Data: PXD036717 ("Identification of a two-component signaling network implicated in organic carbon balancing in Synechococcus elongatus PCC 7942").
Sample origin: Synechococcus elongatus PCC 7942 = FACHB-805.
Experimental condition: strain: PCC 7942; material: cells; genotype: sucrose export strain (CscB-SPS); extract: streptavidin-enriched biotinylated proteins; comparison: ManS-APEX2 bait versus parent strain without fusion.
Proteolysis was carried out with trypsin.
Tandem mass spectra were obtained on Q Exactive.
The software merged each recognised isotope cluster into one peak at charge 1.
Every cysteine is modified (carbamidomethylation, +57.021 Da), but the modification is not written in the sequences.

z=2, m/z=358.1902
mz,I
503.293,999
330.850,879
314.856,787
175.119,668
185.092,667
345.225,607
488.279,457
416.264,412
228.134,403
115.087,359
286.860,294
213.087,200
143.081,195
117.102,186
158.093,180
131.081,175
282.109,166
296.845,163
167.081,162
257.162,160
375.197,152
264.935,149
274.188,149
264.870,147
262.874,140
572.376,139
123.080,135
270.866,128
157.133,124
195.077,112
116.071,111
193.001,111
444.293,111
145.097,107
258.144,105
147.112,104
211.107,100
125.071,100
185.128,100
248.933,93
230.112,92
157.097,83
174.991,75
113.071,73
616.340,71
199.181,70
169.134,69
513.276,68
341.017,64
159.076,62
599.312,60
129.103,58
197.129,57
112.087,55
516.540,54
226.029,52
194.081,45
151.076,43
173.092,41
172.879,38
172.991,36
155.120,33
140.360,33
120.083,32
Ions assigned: y1 (175.119), y2 (274.188), y3 (345.225), y4 (416.264), y5 (503.293), b2 (213.087), y1-NH3 (158.093), y2-NH3 (257.162), b2-H2O (195.077), b3-H2O (282.109), a2 (185.092), int. SAA (230.112), immonium R-NH3 (112.087)
Top hit: DPSAAVR, fairly high, 95%
Elemental formula: C29H50N10O11 | Precursor mass error: -0.3 ppm | Share of listed intensity explained: 38% | Residues whose order the peaks leave open: D1-P2